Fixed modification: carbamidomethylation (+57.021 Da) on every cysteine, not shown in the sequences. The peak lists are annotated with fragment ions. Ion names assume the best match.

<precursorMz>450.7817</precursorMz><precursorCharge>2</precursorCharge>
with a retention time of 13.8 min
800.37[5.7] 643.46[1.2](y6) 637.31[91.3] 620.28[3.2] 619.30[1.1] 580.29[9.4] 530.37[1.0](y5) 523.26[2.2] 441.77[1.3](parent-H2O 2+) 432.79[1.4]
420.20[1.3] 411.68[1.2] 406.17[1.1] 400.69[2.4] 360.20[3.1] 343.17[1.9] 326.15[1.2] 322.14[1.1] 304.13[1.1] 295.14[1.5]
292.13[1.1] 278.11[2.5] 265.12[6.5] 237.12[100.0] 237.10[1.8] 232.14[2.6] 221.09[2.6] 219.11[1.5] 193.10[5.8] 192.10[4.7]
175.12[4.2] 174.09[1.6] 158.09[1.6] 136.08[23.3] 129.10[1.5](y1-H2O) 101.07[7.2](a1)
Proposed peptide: QELAAIKK (0.55) / other (0.45)

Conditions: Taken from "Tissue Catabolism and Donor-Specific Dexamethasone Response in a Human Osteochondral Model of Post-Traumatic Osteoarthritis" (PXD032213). The sample comes from Homo sapiens. Conditions of this sample: material: articular cartilage; clinical group: normal (Collins grade 0-1); treatment: no treatment; time: 21 days culture; medium: low-glucose phenol red-free DMEM. Proteolysis: trypsin. The measurements used Q Exactive HF-X as the mass spectrometer and HCD for fragmentation.